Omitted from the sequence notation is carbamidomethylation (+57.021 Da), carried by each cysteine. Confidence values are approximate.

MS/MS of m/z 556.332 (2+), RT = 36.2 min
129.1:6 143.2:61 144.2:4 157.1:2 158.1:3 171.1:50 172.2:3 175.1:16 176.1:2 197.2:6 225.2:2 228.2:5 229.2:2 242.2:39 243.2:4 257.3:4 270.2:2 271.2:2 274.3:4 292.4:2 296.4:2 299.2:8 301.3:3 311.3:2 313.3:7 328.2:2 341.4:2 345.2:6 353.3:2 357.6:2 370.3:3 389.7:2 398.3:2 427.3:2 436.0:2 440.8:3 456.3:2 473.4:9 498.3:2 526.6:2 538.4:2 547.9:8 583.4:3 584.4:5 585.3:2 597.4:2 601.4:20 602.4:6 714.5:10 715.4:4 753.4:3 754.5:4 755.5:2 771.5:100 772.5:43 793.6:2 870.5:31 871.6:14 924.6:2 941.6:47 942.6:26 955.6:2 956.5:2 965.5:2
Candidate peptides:
- AVAVGLQQAVR - confident, 99%
Modified residues: none; Chemical formula: C48H86N16O14; Share of listed intensity explained: 85%; Bond coverage: 9 of 10; Observed mass: 1110.649 Da; Residues the ladder does not order: A1-V2
Peak labels: a2 = 143.2 | y1-H2O = 157.1 | y1-NH3 = 158.1 | b2 = 171.1 | y1 = 175.1 | b3 = 242.2 | y2-NH3 = 257.3 | y2 = 274.3 | y5²⁺ = 301.3 | a4 = 313.3 | y3-NH3 = 328.2 | b4 = 341.4 | y3 = 345.2 | a5 = 370.3 | b5 = 398.3 | y4-NH3 = 456.3 | y4 = 473.4 | y5-NH3 = 584.4 | y5-NH3+i = 585.3 | y5 = 601.4 | y5+i = 602.4 | y6 = 714.5 | y6+i = 715.4 | y7-H2O = 753.4 | y7-NH3 = 754.5 | y7-NH3+i = 755.5 | y7 = 771.5 | y7+i = 772.5 | y8 = 870.5 | y8+i = 871.6 | y9-NH3 = 924.6 | y9 = 941.6 | y9+i = 942.6

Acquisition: Organism of origin: Synechococcus sp. Culture supernatants filtered (0.22 µm) and TCA-precipitated; cell pellets in LDS buffer; short SDS-PAGE, in-gel trypsin digestion; nanoLC (Ultimate 3000) Orbitrap Fusion MS/MS; MaxQuant LFQ. Sample conditions: strain: WH7803; genotype: wild type; medium: ASW medium. Proteins were proteolysed with trypsin. The peptide ions were fragmented by HCD; the mass spectrometer was Orbitrap Fusion. MS2 resolution: low (0.5 m/z tolerance).